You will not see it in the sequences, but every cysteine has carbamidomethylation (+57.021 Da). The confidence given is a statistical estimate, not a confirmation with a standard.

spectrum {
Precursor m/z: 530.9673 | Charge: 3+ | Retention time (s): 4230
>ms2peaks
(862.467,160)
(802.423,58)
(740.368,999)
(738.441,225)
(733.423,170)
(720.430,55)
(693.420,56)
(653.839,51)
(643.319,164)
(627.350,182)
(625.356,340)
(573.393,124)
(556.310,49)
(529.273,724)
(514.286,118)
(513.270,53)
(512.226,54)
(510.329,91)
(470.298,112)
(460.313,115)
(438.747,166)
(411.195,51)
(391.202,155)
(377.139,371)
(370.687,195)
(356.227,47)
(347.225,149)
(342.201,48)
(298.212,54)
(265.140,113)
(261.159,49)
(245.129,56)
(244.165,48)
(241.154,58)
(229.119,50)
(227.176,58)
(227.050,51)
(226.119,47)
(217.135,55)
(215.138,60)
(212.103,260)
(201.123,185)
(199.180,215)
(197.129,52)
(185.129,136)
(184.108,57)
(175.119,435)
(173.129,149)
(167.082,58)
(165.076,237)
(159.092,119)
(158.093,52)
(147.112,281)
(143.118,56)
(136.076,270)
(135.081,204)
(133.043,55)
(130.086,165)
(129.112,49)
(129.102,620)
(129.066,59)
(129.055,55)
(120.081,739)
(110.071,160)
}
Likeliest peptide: (+26.02)-ELKIDIIPNPQER (moderate, 75%) or something unlisted (very low, 25%)
Precursor neutral mass: 1589.880 Da
Peak labels:
- 158.093: y1-17
- 175.119: y1
- 241.154: a2
- 265.140: y4^2+
- 342.201: IDI internal
- 370.687: y6^2+
- 470.298: LKID internal
- 510.329: b4
- 529.273: y4
- 625.356: b5
- 643.319: y5
- 720.430: b6-18
- 738.441: b6
- 740.368: y6

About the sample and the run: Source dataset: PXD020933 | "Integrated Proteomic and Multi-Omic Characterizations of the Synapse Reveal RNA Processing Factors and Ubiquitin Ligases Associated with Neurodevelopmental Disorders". Species in the dataset: Homo sapiens and Mus musculus. Sample details: strain: hiPSC-derived induced neurons; material: induced neurons; time: 3 weeks; extract: postsynaptic density fraction. Proteolytic enzyme: trypsin. Instrument used: Q Exactive. Fragmentation used: HCD.